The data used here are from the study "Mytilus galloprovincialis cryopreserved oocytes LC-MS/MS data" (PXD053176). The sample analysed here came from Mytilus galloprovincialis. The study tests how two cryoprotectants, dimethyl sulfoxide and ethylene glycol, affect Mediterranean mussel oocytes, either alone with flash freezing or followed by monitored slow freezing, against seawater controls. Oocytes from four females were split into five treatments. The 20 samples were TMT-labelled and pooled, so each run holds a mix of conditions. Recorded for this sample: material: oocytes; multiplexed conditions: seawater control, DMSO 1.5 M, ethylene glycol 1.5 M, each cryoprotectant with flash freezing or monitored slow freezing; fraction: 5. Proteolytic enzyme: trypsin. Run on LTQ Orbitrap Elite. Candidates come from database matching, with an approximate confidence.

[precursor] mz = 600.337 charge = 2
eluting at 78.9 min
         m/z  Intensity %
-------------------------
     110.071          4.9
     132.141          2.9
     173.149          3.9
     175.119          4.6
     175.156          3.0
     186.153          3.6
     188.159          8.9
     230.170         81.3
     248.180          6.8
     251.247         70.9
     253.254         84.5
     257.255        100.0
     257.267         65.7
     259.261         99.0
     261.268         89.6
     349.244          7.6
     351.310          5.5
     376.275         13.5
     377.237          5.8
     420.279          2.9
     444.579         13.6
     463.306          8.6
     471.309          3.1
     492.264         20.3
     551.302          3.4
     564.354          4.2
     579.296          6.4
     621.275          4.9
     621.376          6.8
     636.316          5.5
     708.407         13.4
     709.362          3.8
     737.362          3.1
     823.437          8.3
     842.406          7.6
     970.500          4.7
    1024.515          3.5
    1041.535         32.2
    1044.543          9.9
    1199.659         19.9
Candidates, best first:
- (+229.16)-FDSGTSK(+229.16) [0.90]
Modified residues: a TMT 6/10/11-plex tag on the N-terminus and a TMT 6/10/11-plex tag on K7
Calculated mass: 1198.6599 Da
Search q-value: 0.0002
From protein: Leucine-rich repeat-containing protein 59 (MGAL_10B014309, A0A8B6ELV7)
Species: Mytilus galloprovincialis
Stretches of unproven order: none
Assigned peaks:
376.275: y1
463.306: y2
564.354: y3
621.376: y4
708.407: y5
823.437: y6
377.237: b1
492.264: b2
579.296: b3
636.316: b4
737.362: b5
349.244: a1
551.302: a3
1199.659: precursor
230.170: tag ion